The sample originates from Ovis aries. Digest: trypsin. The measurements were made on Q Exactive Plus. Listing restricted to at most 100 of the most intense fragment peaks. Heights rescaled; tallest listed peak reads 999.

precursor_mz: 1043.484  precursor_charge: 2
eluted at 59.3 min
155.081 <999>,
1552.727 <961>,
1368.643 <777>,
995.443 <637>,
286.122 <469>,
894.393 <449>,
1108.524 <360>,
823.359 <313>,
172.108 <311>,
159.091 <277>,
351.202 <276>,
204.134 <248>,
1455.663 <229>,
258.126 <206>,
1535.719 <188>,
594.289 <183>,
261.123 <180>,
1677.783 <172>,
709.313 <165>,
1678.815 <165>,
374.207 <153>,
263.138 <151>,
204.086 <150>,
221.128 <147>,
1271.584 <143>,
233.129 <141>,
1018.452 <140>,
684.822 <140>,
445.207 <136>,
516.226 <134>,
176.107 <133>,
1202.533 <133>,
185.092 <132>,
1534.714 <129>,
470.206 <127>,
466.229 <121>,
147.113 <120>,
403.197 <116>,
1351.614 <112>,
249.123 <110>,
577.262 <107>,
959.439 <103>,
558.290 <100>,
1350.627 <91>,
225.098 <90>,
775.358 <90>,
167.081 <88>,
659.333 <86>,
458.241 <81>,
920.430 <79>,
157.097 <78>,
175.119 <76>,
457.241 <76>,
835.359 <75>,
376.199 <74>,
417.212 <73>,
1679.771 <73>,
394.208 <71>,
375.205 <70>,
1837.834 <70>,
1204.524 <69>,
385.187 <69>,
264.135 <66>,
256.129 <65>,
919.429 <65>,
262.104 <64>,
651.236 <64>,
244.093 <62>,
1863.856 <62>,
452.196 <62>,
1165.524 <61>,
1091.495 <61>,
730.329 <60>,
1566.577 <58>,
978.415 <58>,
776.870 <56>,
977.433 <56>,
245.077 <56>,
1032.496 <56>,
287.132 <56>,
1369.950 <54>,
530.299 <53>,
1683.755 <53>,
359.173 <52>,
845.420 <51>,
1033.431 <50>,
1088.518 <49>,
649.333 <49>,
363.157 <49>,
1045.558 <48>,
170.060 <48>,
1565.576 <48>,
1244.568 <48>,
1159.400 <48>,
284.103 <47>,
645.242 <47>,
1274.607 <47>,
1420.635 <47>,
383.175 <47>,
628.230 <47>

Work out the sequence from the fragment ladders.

Neutral precursor mass: 2084.953 Da, from m/z 1043.484 at charge 2+.

y series from the C-terminal end, starting value H2O + H+ (19.018):
y1 147.113: +128.095 = K
y2 204.134: +57.021 = G
y3 351.202: +147.068 = F
y4 466.229: +115.027 = D
y5 594.289: +128.060 = Q
y6 709.313: +115.024 = D
y7 823.359: +114.046 = N
y8 894.393: +71.034 = A
y9 995.443: +101.050 = T
y10 1108.524: +113.081 = L/I
y11 1271.584: +163.060 = Y
y12 1368.643: +97.059 = P
y13 1455.663: +87.020 = S
y14 1552.727: +97.064 = P
y15 1683.755: +131.028 = M
y17 1837.834: +154.079 = a gap that fits G + P (order open)
Last y -> MH+ (whole peptide): 248.13 = a gap that fits F + T (order open)

With a proton (1.007) as the starting point, the b ladder from the N-terminus reads:
b2 249.123: +248.116 = a gap that fits F + T (order open)
b4 403.197: +154.074 = a gap that fits G + P (order open)

Result: [248.116][154.074]MPSPYLTANDQDFGK, incomplete where a mass is shown. Leu and Ile weigh the same, so both are written L.

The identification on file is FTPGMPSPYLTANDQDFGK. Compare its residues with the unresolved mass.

248.116: FT, 248.116 by calculation
154.074: PG, 154.074 by calculation
Total: 2084.951 Da calculated, 2084.953 Da from the precursor.

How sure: almost certain, 99%
What each peak is: 155.081 internal PG; 1552.727 y14; 1368.643 y12; 995.443 y9; 286.122 internal PGM; 894.393 y8; 1108.524 y10; 823.359 y7; 351.202 y3; 204.134 y2; 1455.663 y13; 1535.719 y14-H2O isotope; 594.289 y5; 261.123 internal PY; 709.313 y6; 374.207 internal PYL; 221.128 a2; 1271.584 y11; 233.129 internal PY-CO; 684.822 y12++; 445.207 internal PSPY; 516.226 b5-H2O; 185.092 internal PS; 1534.714 y14-H2O; 470.206 internal PGMPS; 466.229 y4; 147.113 y1; 403.197 b4; 1351.614 y12-NH3; 249.123 b2; 577.262 y5-NH3; 558.290 internal PSPYL; 1350.627 y12-H2O; 167.081 internal PS-H2O; 157.097 internal PS-CO; 1837.834 y17; 385.187 b4-H2O; 256.129 internal TPG; 919.429 y17++; 244.093 internal DQ; 1091.495 y10-NH3; 978.415 y9-NH3; 776.870 y14++; 977.433 y9-H2O; 287.132 internal TAN; 1683.755 y15; 383.175 internal PGMP